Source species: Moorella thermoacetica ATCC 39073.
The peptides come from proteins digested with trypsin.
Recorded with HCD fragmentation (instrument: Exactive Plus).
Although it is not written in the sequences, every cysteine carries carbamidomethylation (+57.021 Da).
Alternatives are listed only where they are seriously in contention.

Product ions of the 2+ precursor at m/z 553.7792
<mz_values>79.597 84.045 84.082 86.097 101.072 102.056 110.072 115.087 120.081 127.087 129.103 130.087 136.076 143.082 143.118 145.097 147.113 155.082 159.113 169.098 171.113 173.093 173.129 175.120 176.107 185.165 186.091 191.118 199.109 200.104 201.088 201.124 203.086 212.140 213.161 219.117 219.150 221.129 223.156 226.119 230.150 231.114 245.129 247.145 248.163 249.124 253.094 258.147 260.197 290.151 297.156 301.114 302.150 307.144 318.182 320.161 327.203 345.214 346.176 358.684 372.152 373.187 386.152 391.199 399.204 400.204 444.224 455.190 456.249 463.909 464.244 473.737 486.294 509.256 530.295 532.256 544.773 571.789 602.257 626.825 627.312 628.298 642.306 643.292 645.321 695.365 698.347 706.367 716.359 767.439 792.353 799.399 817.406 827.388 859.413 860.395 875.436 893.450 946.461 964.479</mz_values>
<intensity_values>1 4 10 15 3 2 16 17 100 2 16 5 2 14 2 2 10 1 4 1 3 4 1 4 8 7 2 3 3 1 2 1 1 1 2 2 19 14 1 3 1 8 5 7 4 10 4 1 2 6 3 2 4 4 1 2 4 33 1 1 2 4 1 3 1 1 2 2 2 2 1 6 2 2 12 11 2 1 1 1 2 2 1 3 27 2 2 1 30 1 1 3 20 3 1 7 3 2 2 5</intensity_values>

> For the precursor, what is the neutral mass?
A neutral mass of 1105.544 Da follows from (m/z − 1.00728) × 2.

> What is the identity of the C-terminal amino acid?
Lysine (K)

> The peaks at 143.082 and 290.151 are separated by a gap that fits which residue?
The observed gap, 147.069, agrees with the residue mass of phenylalanine (F), 147.068.

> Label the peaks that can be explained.
| m/z | ion |
|---|---|
| 147.113 | y1 |
| 248.163 | y2 |
| 345.214 | y3 |
| 530.295 | y5 |
| 645.321 | y6 |
| 716.359 | y7 |
| 358.684 | y7++ |
| 817.406 | y8 |
| 964.479 | y9 |
| 143.082 | b2 |
| 290.151 | b3 |
| 391.199 | b4 |
| 129.103 | y1-H2O |
| 130.087 | y1-NH3 |
| 230.150 | y2-H2O |
| 327.203 | y3-H2O |
| 456.249 | y4-NH3 |
| 627.312 | y6-H2O |
| 628.298 | y6-NH3 |
| 698.347 | y7-H2O |
| 799.399 | y8-H2O |
| 400.204 | y8-H2O++ |
| 946.461 | y9-H2O |
| 473.737 | y9-H2O++ |
| 509.256 | y10-H2O++ |
| 373.187 | b4-H2O |
| 444.224 | b5-H2O |
| 115.087 | a2 |
| 544.773 | precursor-H2O++ |
| 145.097 | int. TA-CO |
| 155.082 | int. TA-H2O |
| 171.113 | int. PT-CO |
| 173.093 | int. TA |
| 199.109 | int. PT |
| 221.129 | int. FT-CO |
| 226.119 | int. QP |
| 231.114 | int. FT-H2O |
| 249.124 | int. FT |
| 301.114 | int. DGQ |
| 302.150 | int. AFT-H2O |
| 320.161 | int. AFT |
| 372.152 | int. ADGQ |
| 84.045 | Imm-Q-NH3 |
| 84.082 | Imm-K-NH3 |
| 101.072 | Imm-Q |
| 120.081 | Imm-F |

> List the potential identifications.
AAFTADGQPTK
Est. probability: 99%

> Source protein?
Glycine--tRNA ligase beta subunit (glyS, Q2RKV5), residues 78 to 88; it is shared, with other genes numbering 1.

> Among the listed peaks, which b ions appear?
b2, b3 and b4.

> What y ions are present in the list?
y1, y2, y3, y5, y6, y7, y8 and y9.